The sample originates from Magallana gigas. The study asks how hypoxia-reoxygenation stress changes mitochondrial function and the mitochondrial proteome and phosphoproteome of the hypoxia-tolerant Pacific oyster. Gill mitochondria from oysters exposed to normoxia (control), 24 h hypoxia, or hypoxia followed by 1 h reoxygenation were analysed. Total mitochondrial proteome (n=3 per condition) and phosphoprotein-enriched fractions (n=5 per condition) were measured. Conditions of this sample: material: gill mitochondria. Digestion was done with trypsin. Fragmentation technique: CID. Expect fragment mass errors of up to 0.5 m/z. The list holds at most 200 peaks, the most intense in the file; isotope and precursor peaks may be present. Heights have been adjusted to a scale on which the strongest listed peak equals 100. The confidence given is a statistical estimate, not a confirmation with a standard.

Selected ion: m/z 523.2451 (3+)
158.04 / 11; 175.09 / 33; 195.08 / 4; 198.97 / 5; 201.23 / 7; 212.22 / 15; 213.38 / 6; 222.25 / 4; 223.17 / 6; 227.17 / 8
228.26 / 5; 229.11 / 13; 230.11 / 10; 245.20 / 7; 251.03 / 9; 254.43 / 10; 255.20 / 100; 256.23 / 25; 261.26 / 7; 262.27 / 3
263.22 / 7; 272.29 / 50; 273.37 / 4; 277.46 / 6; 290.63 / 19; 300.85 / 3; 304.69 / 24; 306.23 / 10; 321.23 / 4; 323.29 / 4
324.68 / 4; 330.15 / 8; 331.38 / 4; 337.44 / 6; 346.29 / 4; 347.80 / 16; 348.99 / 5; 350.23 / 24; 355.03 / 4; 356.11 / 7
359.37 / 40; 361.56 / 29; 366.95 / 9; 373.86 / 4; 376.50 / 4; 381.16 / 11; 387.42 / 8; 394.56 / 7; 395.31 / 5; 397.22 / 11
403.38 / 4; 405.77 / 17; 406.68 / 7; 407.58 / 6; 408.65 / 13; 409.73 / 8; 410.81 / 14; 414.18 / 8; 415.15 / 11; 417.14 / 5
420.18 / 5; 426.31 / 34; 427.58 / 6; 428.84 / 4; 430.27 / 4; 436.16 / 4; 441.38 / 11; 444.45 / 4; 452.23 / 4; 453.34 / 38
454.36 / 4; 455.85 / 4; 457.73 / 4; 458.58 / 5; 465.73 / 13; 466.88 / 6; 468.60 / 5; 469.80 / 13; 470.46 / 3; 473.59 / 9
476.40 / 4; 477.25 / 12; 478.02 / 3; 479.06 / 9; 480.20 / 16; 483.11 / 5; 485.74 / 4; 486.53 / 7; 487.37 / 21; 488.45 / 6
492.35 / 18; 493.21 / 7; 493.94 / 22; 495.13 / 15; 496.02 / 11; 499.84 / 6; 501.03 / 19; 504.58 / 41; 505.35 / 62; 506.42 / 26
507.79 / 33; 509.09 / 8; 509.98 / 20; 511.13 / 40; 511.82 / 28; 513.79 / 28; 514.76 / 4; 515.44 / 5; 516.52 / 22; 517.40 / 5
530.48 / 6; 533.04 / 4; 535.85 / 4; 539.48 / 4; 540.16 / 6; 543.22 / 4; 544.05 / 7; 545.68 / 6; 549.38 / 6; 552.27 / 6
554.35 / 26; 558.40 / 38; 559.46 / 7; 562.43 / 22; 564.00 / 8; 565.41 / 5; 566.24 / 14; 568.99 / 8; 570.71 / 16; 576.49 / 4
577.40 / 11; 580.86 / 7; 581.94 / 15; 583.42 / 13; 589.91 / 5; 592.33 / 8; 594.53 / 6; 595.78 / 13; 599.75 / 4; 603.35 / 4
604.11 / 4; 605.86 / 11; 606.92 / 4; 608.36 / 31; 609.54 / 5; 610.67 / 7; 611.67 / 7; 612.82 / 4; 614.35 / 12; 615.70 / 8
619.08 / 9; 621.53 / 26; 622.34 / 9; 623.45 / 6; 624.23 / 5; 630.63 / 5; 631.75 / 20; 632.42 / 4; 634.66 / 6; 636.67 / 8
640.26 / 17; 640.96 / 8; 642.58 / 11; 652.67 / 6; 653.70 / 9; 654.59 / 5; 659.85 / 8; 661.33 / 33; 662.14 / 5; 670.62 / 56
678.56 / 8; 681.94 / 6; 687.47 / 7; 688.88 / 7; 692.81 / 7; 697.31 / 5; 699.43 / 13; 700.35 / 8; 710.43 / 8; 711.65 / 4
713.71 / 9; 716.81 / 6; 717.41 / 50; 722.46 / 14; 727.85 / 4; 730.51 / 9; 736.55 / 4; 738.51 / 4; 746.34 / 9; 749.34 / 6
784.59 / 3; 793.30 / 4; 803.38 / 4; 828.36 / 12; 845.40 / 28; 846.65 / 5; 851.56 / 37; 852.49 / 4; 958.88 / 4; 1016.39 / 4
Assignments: y_1 at 175.09 | a_2 at 201.23 | y_2 at 306.23 | y_5++ at 359.37 | b_8++ at 426.31 | y_3 at 453.34 | y_3 M+1 at 454.36 | b_9++ at 507.79 | y_4 at 554.35 | b_10++ at 558.40 | y_11++ at 670.62 | y_5-H2O at 699.43 | y_5 at 717.41 | b_7 at 722.46 | b_8 at 851.56 | b_8 M+1 at 852.49
Putative peptide: DIVHSGLEYTM[Oxidation]MR
Conf.: 90%
Lower-ranked matches: DIVHSGLEYTMM[Oxidation]R (prob. 5%)
The doubt is over which residue is modified.
Monoisotopic mass: 1566.7170 Da; Precursor error: -2.3 ppm; Share of listed intensity explained: 19%; Stretches of unproven order: D1-I2, V3-L7